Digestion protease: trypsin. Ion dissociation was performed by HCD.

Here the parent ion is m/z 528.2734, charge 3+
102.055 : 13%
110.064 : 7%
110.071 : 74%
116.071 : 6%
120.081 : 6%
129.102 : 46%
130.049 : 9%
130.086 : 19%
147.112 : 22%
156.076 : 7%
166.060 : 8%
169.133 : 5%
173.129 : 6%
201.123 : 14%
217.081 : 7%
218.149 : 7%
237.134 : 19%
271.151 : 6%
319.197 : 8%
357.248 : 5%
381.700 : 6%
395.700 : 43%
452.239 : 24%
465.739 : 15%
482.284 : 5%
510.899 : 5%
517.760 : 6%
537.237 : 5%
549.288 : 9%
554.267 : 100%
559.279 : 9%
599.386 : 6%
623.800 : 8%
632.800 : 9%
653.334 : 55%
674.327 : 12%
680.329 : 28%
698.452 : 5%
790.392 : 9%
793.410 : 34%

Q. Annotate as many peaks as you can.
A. 102.055 (Imm-E), 110.071 (Imm-H), 129.102 (y1-18), 130.086 (y1-17), 147.112 (y1), 201.123 (y2-17), 218.149 (y2), 237.134 (internal VH), 271.151 (b2), 319.197 (y3), 395.700 (b7(2+)), 452.239 (b8(2+)), 465.739 (y8(2+)), 517.760 (b9(2+)), 537.237 (b5-17), 549.288 (y5), 554.267 (b5), 559.279 (b10-18(2+)), 623.800 (b11-18(2+)), 653.334 (b6), 674.327 (b12-18(2+)), 680.329 (y6), 790.392 (b7), 793.410 (y7)

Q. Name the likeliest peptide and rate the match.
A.
1. RNPADVHIMTETAK - 99%

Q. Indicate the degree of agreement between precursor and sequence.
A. The computed m/z is 528.2717; the error is therefore +3.2 ppm.